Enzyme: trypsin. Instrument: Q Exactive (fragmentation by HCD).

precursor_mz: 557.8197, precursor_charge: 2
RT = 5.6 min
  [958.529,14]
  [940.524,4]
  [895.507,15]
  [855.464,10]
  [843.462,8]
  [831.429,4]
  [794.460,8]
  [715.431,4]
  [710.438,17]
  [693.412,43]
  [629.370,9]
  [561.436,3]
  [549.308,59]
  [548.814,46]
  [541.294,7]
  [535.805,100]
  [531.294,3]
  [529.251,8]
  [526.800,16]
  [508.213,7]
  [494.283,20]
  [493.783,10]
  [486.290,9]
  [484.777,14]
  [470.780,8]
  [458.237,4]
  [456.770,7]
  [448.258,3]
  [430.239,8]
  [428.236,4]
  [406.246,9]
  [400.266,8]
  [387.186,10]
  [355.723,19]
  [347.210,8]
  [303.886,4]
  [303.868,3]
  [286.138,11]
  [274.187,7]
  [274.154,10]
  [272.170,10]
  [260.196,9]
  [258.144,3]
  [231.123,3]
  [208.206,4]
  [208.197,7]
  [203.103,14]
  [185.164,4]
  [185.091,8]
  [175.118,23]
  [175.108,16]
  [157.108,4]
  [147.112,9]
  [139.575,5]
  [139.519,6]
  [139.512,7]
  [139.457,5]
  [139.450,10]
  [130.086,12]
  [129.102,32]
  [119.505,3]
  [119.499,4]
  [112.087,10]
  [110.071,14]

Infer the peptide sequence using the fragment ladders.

For precursor m/z 557.8197 and charge 2+: neutral mass 1113.625 Da.

Start at 19.018 (water plus a proton) and follow the y series from the C-terminus:
y1 175.118: +156.100 = R
y2 272.170: +97.052 = P
y3 400.266: +128.096 = K
y 710.438: +310.172 = a stretch of undetermined residues
MH+ - last y ion: 404.19 = a stretch of undetermined residues

b series from the N-terminal end, starting value H+ (1.007):
b2 203.103: +202.096 = maybe A + M, or T + T; order not shown
b 843.462: +640.359 = a stretch of undetermined residues
b 940.524: +97.062 = P
What remains between the final b ion and the whole peptide (MH+, less water)? 156.10 = R

b 203.103 plus y 710.438 differs from the neutral mass plus two protons by 202.10 = tentatively T + T

That gives [gap 202.096][gap 202.10][gap 310.172]KPR; these steps do not settle the rest.

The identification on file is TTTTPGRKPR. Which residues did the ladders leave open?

The gap of 202.096 is TT, calculated 202.095.
The gap of 202.10 is TT, calculated 202.095.
The gap of 310.172 is PGR, calculated 310.175.
Calculated mass 1113.625 Da; observed 1113.625 Da.

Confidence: 0.99
Fragment matches: y1 = 175.118; y2 = 272.170; y3 = 400.266; y6 = 710.438; y6²⁺ = 355.723; y7²⁺ = 406.246; y8²⁺ = 456.770; b2 = 203.103; b8 = 843.462; b9 = 940.524; y1-H2O = 157.108; y6-NH3 = 693.412; y6-NH3²⁺ = 347.210; y7-NH3 = 794.460; y8-NH3 = 895.507; y8-NH3²⁺ = 448.258; b2-H2O = 185.091; b3-H2O = 286.138; b4-H2O = 387.186; a2 = 175.108; prec-H2O²⁺ = 548.814; prec-NH3²⁺ = 549.308; immonium R-NH3 = 112.087